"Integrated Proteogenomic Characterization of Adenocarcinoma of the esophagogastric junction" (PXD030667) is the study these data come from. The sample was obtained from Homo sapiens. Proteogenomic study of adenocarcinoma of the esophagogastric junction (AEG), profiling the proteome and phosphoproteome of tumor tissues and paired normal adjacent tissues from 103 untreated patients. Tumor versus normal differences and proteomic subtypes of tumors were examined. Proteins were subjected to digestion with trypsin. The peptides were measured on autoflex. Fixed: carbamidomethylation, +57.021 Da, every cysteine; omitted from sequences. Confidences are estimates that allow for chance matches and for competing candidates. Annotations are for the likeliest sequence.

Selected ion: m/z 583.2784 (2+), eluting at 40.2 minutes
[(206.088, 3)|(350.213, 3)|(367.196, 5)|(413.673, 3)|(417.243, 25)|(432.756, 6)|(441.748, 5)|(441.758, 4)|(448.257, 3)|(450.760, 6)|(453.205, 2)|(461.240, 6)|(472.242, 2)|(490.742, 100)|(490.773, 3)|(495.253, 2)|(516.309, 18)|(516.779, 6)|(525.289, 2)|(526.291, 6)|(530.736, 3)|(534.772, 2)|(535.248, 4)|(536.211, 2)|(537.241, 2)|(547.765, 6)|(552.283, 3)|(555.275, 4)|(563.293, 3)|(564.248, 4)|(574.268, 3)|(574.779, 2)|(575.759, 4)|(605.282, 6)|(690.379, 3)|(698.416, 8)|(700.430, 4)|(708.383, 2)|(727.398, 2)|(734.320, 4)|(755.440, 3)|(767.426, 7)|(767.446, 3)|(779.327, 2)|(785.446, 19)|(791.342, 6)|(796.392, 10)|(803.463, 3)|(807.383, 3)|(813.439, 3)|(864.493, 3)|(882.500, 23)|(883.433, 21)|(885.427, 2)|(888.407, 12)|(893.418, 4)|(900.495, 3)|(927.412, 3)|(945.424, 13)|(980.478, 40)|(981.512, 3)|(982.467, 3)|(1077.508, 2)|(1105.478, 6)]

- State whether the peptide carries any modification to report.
  Yes, phosphorylation on S5.

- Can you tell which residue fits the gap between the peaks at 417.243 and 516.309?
  Gap 99.066: valine (V), residue mass 99.068.

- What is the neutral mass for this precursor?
  With 1.00728 as the proton mass, (m/z − 1.00728) × 2 = 1164.542 Da.

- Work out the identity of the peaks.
  417.243,y3
516.309,y4
796.392,y6
883.433,y7
980.478,y8
490.742,y8²⁺
547.765,y9²⁺
698.416,y6-H3PO4
785.446,y7-H3PO4
882.500,y8-H3PO4
441.758,y8-H3PO4²⁺
552.283,b6-H3PO4
574.268,parent-H2O²⁺

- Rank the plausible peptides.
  {"ANPSS[Phospho]LVLER": "firm, 99%"}